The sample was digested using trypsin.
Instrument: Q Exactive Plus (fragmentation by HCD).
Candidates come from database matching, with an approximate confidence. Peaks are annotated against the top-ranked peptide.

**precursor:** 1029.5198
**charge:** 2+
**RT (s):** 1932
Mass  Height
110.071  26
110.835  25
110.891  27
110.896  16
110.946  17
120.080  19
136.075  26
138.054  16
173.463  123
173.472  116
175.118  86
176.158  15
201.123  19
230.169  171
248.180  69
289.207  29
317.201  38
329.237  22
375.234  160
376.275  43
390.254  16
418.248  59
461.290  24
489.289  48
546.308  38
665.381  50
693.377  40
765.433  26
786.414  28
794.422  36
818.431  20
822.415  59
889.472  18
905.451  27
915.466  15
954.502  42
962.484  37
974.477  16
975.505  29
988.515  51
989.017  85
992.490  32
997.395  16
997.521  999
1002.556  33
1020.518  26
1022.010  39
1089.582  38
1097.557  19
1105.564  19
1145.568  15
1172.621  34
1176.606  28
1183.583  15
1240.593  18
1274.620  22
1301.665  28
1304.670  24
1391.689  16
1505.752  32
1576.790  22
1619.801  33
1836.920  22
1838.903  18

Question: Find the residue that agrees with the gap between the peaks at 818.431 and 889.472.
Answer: The distance between the peaks is 71.041, which fits the residue mass of alanine (A), 71.037.

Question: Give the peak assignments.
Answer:
ion	m/z
y1 +R	175.118
y3 +SI	375.234
y7	818.431
y8 +A	889.472
y9 +L	1002.556
y10 +S	1089.582
b1 +(+229.16)-S	317.201
b2 +T	418.248
b3 +A	489.289
b4 +G	546.308
b5 +F	693.377
b6 +E	822.415
b10	1240.593
y11-64	1172.621
y12-64	1301.665
y14-64	1505.752
y15-64	1576.790
b7-64	905.451
b8-64	992.490
b9-64	1105.564
b10-64	1176.606
b11-64	1304.670
b12-64	1391.689
b14-64	1619.801
a1	289.207
a2	390.254
a3	461.290
a5	665.381
a6	794.422
parent-64(2+)	997.521
parent-18(2+)	1020.518
immonium F	120.080
cleaved tag	230.169

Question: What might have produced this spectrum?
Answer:
#1 (+229.16)-STAGFEM(+15.99)SLAQSLDSIR (confidence 0.99)

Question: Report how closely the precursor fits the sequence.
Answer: With a calculated m/z of 1029.5224, the error comes to -2.5 ppm.

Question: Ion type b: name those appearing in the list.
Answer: b1, b2, b3, b4, b5, b6 and b10.

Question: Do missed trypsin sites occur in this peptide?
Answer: The peptide contains none.

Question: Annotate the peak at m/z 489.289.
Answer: The peak at m/z 489.289 is the ion b3, which here means the first 3 residues (STA), charge 1+.